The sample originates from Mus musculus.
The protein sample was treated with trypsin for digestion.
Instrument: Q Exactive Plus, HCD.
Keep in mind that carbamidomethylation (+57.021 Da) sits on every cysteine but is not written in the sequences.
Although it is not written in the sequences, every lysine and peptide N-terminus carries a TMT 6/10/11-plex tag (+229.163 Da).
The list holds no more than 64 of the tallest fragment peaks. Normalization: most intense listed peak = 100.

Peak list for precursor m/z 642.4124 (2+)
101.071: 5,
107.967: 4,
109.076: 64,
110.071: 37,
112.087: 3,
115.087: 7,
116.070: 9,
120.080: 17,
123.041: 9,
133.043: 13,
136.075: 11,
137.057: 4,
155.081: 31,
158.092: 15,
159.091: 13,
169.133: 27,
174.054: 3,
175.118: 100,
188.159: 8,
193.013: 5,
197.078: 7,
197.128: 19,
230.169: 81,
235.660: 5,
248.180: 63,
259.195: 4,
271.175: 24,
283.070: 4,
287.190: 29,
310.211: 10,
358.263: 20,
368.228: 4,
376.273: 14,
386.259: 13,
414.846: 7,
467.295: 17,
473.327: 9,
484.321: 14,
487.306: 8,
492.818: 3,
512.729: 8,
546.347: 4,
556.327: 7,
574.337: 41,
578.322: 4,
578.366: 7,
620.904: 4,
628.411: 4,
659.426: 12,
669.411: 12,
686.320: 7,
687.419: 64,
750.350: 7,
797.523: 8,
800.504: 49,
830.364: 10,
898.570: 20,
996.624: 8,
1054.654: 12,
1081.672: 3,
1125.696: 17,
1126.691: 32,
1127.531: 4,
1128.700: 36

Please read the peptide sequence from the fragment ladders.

Precursor neutral mass is 1282.810 Da (m/z 642.4124, charge state 2+).

y series, read from the C-terminus, starting from water plus a proton (19.018):
y1 175.118: +156.100 = R
y? 484.321: +309.203 = an unread stretch
y? 797.523: +313.202 = an unread stretch
y? 898.570: +101.047 = T
From the last y ion to the whole peptide (MH+): 385.25 = a gap consistent with R, or G + V, after taking off the terminal +229.16

Reading the b ions from the N-terminus, with a proton (1.007) as the start:
b1 287.190: +286.183 = G with the terminal +229.16
b2 386.259: +99.069 = V
b3 487.306: +101.047 = T
b4 574.337: +87.031 = S
b5 687.419: +113.082 = L/I
b6 800.504: +113.085 = L/I
b8 996.624: +196.120 = a gap consistent with P + V
Delta mass, final b ion to full peptide (MH+ minus water): 269.18 = a gap consistent with L/I + R

From b 996.624, y 175.118 and the neutral mass: 113.08 = L/I

Result: GVTSLL[196.120 Da]LR, incomplete where a mass is shown. Leu and Ile weigh the same, so both are written L.

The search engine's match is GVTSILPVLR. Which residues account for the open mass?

Gap 196.120 -> PV (196.121)
Total: 1282.818 Da calculated, 1282.810 Da from the precursor.

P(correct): 99%
Matched peaks: Imm-R-NH3 at 112.087, y(1)-NH3 at 158.092, int PV-CO at 169.133, y(1) at 175.118, int PV at 197.128, intact tag at 230.169, a(1) at 259.195, y(2)-NH3 at 271.175, b(1) at 287.190, int LPV at 310.211, a(2) at 358.263, b(2) at 386.259, y(4)-NH3 at 467.295, y(4) at 484.321, b(3) at 487.306, b(4)-H2O at 556.327, b(4) at 574.337, a(5) at 659.426, b(5)-H2O at 669.411, b(5) at 687.419, y(7) at 797.523, b(6) at 800.504, y(8) at 898.570, b(8) at 996.624